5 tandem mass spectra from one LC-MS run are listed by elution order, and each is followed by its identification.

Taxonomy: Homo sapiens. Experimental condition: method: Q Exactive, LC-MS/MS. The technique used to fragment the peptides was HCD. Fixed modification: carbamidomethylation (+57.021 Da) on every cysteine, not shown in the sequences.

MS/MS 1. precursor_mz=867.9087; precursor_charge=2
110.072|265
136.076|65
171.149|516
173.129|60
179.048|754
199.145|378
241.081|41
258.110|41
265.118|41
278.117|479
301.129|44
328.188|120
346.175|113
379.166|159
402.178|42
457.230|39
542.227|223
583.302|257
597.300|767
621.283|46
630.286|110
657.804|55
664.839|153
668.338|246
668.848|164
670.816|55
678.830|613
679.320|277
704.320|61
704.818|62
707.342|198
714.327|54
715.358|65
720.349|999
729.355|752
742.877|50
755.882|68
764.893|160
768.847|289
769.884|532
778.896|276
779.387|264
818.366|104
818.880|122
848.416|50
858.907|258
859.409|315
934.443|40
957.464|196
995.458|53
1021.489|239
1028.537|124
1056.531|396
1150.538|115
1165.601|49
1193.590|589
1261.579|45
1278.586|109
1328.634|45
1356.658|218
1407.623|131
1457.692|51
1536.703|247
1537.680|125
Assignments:
ion	m/z
b12-H2O(2+)	720.349
b10(2+)	597.300
y1	179.048
b12(2+)	729.355
b11(2+)	678.830
b10	1193.590
b13-H2O(2+)	769.884
a2	171.149
y2	278.117
b9	1056.531
b2	199.145
prec-H2O(2+) iso1	859.409
y12(2+)	768.847
b13(2+)	778.896
imm. H	110.072
prec-H2O(2+)	858.907
y8	1021.489
y4	542.227
b11	1356.658
b8	957.464
y3	379.166
y11	1407.623
a9	1028.537
b3	328.188
y9	1150.538
y10	1278.586
y13(2+)	818.366
imm. Y	136.076
y11(2+) iso1	704.818
y11(2+)	704.320
b6	714.327
b12	1457.692
a10	1165.601
y10-NH3	1261.579
internal HY	301.129
internal HYT	402.178
internal YT	265.118
internal EQ	258.110
b4	457.230
Sequences that fit:
* VVEEQESRVHYTVC (confidence 0.99)
Formula: C73H115N21O26S | Precursor mass error: -0.8 ppm | Bonds covered: 12 of 13

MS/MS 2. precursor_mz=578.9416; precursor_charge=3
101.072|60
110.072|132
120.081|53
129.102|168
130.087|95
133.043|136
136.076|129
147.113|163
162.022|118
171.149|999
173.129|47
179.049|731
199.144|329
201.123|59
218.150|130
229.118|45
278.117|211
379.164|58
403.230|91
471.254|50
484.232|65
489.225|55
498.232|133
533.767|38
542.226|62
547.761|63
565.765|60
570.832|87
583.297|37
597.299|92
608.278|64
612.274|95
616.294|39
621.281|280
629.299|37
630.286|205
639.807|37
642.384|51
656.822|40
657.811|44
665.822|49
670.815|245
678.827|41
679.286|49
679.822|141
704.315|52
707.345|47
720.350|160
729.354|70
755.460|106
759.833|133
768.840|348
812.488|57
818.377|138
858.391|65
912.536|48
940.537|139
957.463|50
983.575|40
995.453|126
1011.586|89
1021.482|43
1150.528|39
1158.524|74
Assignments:
ion	m/z
a2	171.149
y1	179.049
y12(2+)	768.840
b2	199.144
y2	278.117
b12-H2O(2+)	720.350
y13(2+)	818.377
imm. C(cam)	133.043
y12-H2O(2+)	759.833
imm. H	110.072
imm. Y	136.076
b10(2+)	597.299
b12(2+)	729.354
y4	542.226
imm. Q	101.072
internal TV	201.123
y3	379.164
y11(2+)	704.315
b8	957.463
y5	679.286
internal TV-CO	173.129
internal VE	229.118
y8	1021.482
b11(2+)	678.827
y9	1150.528
Sequences that fit:
* VVEEQESRVHYTVC (confidence 0.99)
Formula: C73H115N21O26S | Precursor mass error: -0.8 ppm | Bonds covered: 11 of 13

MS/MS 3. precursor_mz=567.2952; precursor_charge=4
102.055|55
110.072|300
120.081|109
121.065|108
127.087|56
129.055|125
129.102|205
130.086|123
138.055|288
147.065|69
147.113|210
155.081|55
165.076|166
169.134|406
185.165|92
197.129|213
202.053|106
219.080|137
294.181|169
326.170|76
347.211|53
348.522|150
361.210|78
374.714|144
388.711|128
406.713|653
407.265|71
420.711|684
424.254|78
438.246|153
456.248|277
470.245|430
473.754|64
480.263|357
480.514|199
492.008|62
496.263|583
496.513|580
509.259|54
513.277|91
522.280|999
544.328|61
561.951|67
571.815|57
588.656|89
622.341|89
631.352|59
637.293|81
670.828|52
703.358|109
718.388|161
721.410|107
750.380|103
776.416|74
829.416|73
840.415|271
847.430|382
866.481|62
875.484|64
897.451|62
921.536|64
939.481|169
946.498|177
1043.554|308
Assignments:
ion	m/z
y9(2+)	522.280
y7	847.430
y9	1043.554
imm. H	110.072
y1	147.113
y1-H2O	129.102
y8	946.498
y2	294.181
y16-NH3(2+)	939.481
y6	718.388
y9(3+)	348.522
y1-NH3	130.086
imm. F	120.081
y9-H2O(2+)	513.277
y15(3+)	588.656
internal PVESSH	637.293
internal PVE	326.170
y7-H2O	829.416
y3	407.265
y8(2+)	473.754
y4	544.328
y5	631.352
y10(2+)	571.815
imm. E	102.055
internal SRQH	509.259
Sequences that fit:
* [Carbamyl]-EKAMLSRQHVPVESSHLFK (confidence 0.90)
Formula: C99H160N30O29S | Precursor mass error: -7.5 ppm | Bonds covered: 11 of 18

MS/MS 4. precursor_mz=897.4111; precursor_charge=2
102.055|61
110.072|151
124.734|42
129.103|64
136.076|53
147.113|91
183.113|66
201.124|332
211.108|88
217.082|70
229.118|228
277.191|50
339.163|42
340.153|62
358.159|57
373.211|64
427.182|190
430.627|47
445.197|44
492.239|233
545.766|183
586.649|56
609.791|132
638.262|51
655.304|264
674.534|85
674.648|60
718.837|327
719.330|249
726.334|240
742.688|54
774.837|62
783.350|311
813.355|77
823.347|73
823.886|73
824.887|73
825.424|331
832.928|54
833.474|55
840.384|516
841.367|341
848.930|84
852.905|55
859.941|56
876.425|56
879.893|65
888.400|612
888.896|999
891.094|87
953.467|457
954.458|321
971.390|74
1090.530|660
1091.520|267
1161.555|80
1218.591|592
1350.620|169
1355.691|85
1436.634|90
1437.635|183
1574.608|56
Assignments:
ion	m/z
prec-NH3(2+)	888.896
y9	1090.530
prec-H2O(2+)	888.400
y11	1218.591
y7	840.384
y8	953.467
b8	841.367
a2	201.124
y13(2+)	718.837
y14(2+)	783.350
y5	655.304
y6	726.334
y4	492.239
b2	229.118
b4-H2O	427.182
y9(2+)	545.766
imm. H	110.072
y11(2+)	609.791
y13	1436.634
b2-H2O	211.108
y10	1161.555
a8	813.355
b15(2+)	823.886
b8-H2O	823.347
internal ES	217.082
b3-H2O	340.153
y14-NH3(2+)	774.837
a1	102.055
b3	358.159
imm. Y	136.076
b4	445.197
Sequences that fit:
* EVESMGAHLNAYSTRE (confidence 0.99)
Formula: C74H116N22O28S | Precursor mass error: +1.5 ppm | Bonds covered: 12 of 15

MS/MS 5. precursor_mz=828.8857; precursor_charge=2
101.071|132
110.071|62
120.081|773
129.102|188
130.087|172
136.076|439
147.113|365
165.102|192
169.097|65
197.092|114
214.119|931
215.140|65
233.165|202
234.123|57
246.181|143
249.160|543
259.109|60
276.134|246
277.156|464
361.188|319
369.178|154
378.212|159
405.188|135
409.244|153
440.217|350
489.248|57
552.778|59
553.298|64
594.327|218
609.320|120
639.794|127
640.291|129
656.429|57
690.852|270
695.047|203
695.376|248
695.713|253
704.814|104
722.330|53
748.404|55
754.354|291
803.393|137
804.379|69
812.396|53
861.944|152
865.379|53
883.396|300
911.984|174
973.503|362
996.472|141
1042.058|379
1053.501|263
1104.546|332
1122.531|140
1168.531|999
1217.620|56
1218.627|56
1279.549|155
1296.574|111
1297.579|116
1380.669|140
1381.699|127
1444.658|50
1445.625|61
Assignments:
ion	m/z
y11	1168.531
b2	214.119
imm. F	120.081
imm. Y	136.076
y1	147.113
b3	361.188
y8	883.396
y7	754.354
y10	1053.501
internal FQ	276.134
y6	594.327
y1-H2O	129.102
y1-NH3	130.087
y12-NH3	1279.549
y3	409.244
y2	246.181
y9	996.472
imm. Q	101.071
y12-NH3(2+)	640.291
y12-H2O(2+)	639.794
y12 iso1	1297.579
b2-NH3	197.092
y12	1296.574
b4	489.248
y13(2+)	722.330
y8-H2O	865.379
Sequences that fit:
* VNFQN[Deamidated]GIECGGAYVK (confidence 0.99)
Formula: C72H109N19O24S | Precursor mass error: -2.7 ppm | Bonds covered: 11 of 14